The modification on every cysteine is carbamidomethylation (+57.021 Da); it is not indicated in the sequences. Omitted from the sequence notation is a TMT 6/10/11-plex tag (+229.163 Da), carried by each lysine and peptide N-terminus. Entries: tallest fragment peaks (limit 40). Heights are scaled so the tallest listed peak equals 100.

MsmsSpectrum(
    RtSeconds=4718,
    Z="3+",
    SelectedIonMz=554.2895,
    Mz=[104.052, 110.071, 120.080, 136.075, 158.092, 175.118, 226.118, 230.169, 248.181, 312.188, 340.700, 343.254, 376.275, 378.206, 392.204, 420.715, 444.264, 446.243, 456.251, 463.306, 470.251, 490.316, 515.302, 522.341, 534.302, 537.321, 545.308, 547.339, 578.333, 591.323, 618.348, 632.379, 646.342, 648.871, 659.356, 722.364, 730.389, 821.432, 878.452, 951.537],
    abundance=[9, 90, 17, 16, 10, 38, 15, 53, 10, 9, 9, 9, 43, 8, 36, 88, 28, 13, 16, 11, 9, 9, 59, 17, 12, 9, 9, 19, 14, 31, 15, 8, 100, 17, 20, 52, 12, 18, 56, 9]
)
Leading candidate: VDAMHGVMGPYVR
Match confidence: 99%
Mods: only the fixed ones
Monoisotopic mass: 1659.8428 Da
Protein: Phosphoglucomutase 5 (PGM5, A0ABI7ZEQ0)
Organism: Felis catus
Neutral mass: 1659.847 Da
Residues the ladder does not order: V1-D2, P10-V12
Matched peaks: 646.34 b4 | 110.07 Imm-H | 420.72 b6 2+ | 515.30 b3 | 878.45 y8 | 230.17 whole tag | 722.36 y6 | 175.12 y1 | 392.20 b5 2+ | 591.32 y5 | 444.26 b2 | 821.43 y7 | 136.08 Imm-Y | 618.35 a4 | 534.30 y4 | 158.09 y1-NH3 | 104.05 Imm-M | 470.25 b7 2+

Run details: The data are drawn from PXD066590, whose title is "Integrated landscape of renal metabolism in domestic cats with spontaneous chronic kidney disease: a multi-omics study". The material is from Felis catus. Experimental condition: material: kidney cortex. For digestion, trypsin was used. Mass spectrometer: Orbitrap Fusion Lumos.